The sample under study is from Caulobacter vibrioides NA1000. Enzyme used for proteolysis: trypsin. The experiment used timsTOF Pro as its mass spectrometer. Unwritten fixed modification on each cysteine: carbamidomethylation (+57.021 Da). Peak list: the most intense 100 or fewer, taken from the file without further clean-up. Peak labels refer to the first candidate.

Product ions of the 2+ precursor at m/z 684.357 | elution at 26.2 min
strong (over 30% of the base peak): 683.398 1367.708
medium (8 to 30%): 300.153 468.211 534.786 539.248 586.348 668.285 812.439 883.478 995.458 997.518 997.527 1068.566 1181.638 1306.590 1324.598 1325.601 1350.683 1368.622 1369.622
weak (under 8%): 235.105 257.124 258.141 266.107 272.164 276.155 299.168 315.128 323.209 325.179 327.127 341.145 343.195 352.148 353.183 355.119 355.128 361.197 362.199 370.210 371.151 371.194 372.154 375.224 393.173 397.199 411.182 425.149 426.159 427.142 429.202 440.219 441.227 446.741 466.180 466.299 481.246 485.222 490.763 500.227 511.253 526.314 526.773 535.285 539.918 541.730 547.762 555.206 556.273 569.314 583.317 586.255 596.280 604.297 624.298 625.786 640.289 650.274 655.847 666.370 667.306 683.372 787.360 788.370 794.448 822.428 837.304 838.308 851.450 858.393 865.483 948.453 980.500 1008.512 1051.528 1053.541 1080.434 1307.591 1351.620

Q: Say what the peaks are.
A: y2 = 361.197, y4 = 586.348, y6 = 812.439, y7 = 883.478, y8 = 997.518, y9 = 1068.566, y9^2+ = 534.786, y10 = 1181.638, y11^2+ = 655.847, b3 = 300.153, b4 = 371.194, b6 = 556.273, y4-17 = 569.314, y5-17 = 666.370, y7-18 = 865.483, y8-17 = 980.500, y9-17 = 1051.528, b4-18 = 353.183, b5-17 = 468.211, b6-17 = 539.248, b7-18 = 667.306, b7-17 = 668.285, a3 = 272.164, prec = 1367.708, int ANA = 257.124, int NAE = 315.128, int PPK = 323.209, int LANA = 370.210, y9^2+ 13C = 535.285

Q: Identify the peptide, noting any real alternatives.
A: GELANAEPPKWR
Est. probability: 99%
Other candidates: none close

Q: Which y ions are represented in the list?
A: y2, y4, y6, y7, y8, y9, y10 and y11.

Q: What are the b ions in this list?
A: b3, b4 and b6.